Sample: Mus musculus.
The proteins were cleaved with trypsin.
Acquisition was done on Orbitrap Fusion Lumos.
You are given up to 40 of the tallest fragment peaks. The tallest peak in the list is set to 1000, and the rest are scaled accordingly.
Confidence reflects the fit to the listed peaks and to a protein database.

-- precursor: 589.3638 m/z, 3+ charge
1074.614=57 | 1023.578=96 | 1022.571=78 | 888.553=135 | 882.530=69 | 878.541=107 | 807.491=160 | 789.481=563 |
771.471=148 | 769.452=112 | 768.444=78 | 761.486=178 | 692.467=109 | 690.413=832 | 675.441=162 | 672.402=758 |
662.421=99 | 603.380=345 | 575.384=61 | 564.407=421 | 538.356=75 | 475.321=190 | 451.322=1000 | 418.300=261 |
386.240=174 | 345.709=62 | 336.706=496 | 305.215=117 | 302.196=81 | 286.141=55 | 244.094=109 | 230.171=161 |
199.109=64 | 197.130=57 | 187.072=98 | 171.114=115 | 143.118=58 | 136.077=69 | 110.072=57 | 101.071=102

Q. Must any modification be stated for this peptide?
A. Yes, as follows: a TMTpro tag on the N-terminus and a TMTpro tag on K11.

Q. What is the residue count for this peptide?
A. 11 residues long.

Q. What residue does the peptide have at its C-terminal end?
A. It is lysine (K).

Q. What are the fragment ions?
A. [(451.322, "y1"), (564.407, "y2"), (692.467, "y3"), (807.491, "y4"), (418.300, "b1"), (475.321, "b2"), (603.380, "b3"), (690.413, "b4"), (789.481, "b5"), (888.553, "b6"), (1074.614, "b8"), (675.441, "y3-NH3"), (672.402, "b4-H2O"), (771.471, "b5-H2O"), (575.384, "a3"), (662.421, "a4"), (761.486, "a5"), (143.118, "VA-CO internal"), (171.114, "VA internal"), (187.072, "AD internal"), (244.094, "DQ internal"), (286.141, "VAD internal"), (101.071, "imm Q"), (305.215, "tag ion")]

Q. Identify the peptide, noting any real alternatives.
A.
1. [+304.2071]-LGQSVVADQLK[+304.2071] - 99%

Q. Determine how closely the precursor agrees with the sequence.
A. The expected m/z is 589.3604, making the error +5.7 ppm.